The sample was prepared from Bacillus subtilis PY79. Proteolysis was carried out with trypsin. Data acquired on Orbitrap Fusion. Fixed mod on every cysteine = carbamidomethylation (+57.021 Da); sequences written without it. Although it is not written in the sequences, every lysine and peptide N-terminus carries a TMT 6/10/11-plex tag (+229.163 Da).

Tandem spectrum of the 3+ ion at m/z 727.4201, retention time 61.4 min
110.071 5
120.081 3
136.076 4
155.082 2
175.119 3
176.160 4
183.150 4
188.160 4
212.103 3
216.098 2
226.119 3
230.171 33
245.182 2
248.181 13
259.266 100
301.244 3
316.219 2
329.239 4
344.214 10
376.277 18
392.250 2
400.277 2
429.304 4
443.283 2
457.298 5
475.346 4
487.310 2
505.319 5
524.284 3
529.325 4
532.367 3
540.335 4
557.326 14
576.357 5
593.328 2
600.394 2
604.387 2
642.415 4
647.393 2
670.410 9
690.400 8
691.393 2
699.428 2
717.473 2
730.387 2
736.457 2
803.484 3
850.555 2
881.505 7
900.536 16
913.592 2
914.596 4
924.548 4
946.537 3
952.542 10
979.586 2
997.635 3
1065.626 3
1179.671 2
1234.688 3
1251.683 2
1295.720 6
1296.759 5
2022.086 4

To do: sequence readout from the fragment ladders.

A neutral mass of 2179.238 Da follows from the precursor at m/z 727.4201 with charge 3+.

The y ladder begins at 19.018 (water plus a proton) and is read from the C-terminus:
y1 376.277: +357.259 = K(+229.16)
y2 505.319: +129.042 = E
y3 576.357: +71.038 = A
y4 690.400: +114.043 = N
y5 803.484: +113.084 = L/I
y6 900.536: +97.052 = P
End of the y ladder to MH+: 1279.71 = a gap that this step does not resolve

b ladder, read from the N-terminal end, beginning with a proton (1.007):
b1 329.239: +328.232 = V with the terminal +229.16
b2 443.283: +114.044 = N
b3 557.326: +114.043 = N
b4 670.410: +113.084 = L/I
b? 881.505: +211.095 = a mass that would fit N + P
b? 952.542: +71.037 = A
b? 1065.626: +113.084 = L/I
b? 1179.671: +114.045 = N

Given the precursor mass, the b ion at 1179.671 and the y ion at 900.536 break bonds that are 101.05 apart: T

The steps fix VNNL<gap 211.095>ALNTPLNAEK, where a mass stands for residues that they leave open. Mass does not tell L from I, so L stands for either.

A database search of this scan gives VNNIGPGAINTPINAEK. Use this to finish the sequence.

- GPG: calculated 211.096, observed 211.095
Whole peptide: calculated 2179.237 Da, measured 2179.238.

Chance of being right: 0.99
Fragment ions: [(212.103, "internal-GPG"), (226.119, "internal-PGA"), (230.171, "cleaved tag"), (301.244, "a1"), (329.239, "b1"), (376.277, "y1"), (443.283, "b2"), (487.310, "y2-H2O"), (505.319, "y2"), (529.325, "a3"), (557.326, "b3"), (576.357, "y3"), (642.415, "a4"), (670.410, "b4"), (690.400, "y4"), (803.484, "y5"), (881.505, "b7"), (900.536, "y6"), (924.548, "a8"), (952.542, "b8"), (1065.626, "b9"), (1179.671, "b10")]